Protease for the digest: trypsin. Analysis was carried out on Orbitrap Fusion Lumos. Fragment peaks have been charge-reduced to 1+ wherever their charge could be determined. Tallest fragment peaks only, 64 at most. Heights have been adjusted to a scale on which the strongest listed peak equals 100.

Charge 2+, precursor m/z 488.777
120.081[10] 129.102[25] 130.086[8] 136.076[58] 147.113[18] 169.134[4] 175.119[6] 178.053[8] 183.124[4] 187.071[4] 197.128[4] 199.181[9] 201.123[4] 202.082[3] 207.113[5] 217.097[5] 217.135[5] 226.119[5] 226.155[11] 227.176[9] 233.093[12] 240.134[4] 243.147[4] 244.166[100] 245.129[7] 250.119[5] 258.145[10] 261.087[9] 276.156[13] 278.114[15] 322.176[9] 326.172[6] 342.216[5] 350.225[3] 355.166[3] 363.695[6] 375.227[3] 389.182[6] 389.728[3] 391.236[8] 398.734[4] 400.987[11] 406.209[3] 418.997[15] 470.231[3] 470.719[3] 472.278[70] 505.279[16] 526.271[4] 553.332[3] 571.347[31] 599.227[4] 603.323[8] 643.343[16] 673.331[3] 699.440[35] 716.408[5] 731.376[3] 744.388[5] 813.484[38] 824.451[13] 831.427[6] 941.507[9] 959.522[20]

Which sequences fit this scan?
#1 YNKVPVEK (confidence 99%)

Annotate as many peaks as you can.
{"147.113": "y1", "276.156": "y2", "375.227": "y3", "472.278": "y4", "571.347": "y5", "699.440": "y6", "350.225": "y6^2", "813.484": "y7", "278.114": "b2", "406.209": "b3", "505.279": "b4", "129.102": "y1-18", "130.086": "y1-17", "258.145": "y2-18", "553.332": "y5-18", "398.734": "y7-17^2", "261.087": "b2-17", "389.182": "b3-17", "250.119": "a2", "169.134": "int(VP-28)", "197.128": "int(VP)", "243.147": "int(NK)", "326.172": "int(PVE)", "342.216": "int(NKV)", "136.076": "immonium Y"}

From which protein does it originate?
DNA topoisomerase 1 (Top1, Q04750), residues 540 to 547.

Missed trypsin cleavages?
Count: 1. Location: after K3.